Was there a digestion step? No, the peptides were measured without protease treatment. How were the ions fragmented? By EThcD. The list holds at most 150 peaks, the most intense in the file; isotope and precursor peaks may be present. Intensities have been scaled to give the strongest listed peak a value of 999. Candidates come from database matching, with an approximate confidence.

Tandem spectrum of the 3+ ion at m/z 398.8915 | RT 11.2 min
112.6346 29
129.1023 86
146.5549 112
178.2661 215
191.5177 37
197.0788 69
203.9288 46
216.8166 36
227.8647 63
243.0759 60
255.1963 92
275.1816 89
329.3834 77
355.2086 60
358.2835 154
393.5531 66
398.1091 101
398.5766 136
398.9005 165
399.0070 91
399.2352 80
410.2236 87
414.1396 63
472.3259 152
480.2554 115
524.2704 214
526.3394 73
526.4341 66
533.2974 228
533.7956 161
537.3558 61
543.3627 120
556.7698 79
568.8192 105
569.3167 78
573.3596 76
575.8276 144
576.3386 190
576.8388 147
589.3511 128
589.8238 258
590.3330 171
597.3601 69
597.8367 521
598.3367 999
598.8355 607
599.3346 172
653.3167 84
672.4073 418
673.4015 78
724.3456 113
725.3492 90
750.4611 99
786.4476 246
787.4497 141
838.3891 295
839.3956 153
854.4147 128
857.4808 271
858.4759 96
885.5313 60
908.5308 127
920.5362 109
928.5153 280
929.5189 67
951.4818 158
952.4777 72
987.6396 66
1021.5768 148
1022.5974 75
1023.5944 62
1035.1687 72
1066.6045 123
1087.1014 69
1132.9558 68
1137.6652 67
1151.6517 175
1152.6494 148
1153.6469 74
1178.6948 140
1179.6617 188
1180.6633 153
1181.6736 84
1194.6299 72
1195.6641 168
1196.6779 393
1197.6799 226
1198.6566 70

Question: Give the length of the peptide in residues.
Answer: 11 residues long.

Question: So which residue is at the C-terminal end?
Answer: That is lysine (K).

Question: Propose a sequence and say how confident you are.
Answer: KVINAENAAHK
Conf.: 99%
Other contenders: none in contention

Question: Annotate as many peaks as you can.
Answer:
129.1023 → y1-H2O
355.2086 → y3
358.2835 → c3
410.2236 → z4
472.3259 → c4
524.2704 → z5
526.3394 → b5
533.2974 → c10++
533.7956 → c10++ 13C
543.3627 → c5
597.8367 → precursor++
653.3167 → z6
672.4073 → c6
724.3456 → z7
725.3492 → z7 13C
786.4476 → c7
787.4497 → c7 13C
838.3891 → z8
839.3956 → z8 13C
854.4147 → y8
857.4808 → c8
928.5153 → c9
929.5189 → c9 13C
951.4818 → z9
952.4777 → z9 13C

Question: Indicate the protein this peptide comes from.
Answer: Signal-induced proliferation-associated 1-like protein 1 (SIPA1L1, O43166), residues 787 to 797 (shared; other genes: 2).